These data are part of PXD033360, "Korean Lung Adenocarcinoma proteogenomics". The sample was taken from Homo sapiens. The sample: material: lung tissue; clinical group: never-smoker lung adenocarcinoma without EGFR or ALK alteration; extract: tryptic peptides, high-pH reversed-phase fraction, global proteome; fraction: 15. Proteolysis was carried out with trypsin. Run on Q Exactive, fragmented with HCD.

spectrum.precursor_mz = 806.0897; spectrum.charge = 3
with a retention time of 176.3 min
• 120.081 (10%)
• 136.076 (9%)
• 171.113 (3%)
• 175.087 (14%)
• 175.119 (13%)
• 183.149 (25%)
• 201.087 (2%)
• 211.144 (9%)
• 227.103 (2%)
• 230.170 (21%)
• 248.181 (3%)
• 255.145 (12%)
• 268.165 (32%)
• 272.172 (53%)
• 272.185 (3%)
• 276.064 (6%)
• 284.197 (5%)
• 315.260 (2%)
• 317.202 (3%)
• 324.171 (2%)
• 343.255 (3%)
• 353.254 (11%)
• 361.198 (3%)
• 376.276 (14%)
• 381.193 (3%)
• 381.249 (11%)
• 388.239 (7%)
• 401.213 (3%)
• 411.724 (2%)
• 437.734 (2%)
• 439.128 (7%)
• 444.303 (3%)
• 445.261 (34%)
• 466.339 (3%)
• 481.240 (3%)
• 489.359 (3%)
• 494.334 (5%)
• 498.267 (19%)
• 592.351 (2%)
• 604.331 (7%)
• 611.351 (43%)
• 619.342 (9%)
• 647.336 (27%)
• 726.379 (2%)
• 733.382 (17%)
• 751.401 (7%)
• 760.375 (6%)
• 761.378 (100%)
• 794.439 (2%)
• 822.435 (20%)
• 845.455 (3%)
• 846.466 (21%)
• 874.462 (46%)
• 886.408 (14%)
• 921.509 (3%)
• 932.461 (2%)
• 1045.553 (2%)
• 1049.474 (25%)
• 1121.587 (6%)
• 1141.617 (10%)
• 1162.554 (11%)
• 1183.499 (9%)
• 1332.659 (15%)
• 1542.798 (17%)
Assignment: [TMT6plex]-SAGW[Oxidation]NIPIGLLYC[Carbamidomethyl]DLPEPR (prob. 0.90)
Mass error: +0.5 ppm
Share of listed intensity explained: 81%
Cleavages seen: 17 of 18
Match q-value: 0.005
Neutral mass: 2415.247 Da
Order not fixed by the main ion series: P7-I8
Peak identities: 175.119 is y1, 272.172 is y2, 401.213 is y3, 498.267 is y4, 611.351 is y5, 726.379 is y6, 886.408 is y7, 1049.474 is y8, 1162.554 is y9, 1332.659 is y11, 1542.798 is y13, 317.202 is b1, 388.239 is b2, 445.261 is b3, 647.336 is b4, 761.378 is b5, 874.462 is b6, 1141.617 is b9, 255.145 is y2-NH3, 481.240 is y4-NH3, 619.342 is a4, 733.382 is a5, 846.466 is a6, 171.113 is internal IG, 183.149 is internal IP-CO, 211.144 is internal IP, 227.103 is internal PE, 268.165 is internal PIG, 276.064 is internal C[Carbamidomethyl]D, 284.197 is internal IGL, 381.249 is internal IPIG, 439.128 is internal YC[Carbamidomethyl]D, 494.334 is internal PIGLL, 136.076 is imm. Y, 230.170 is tag ion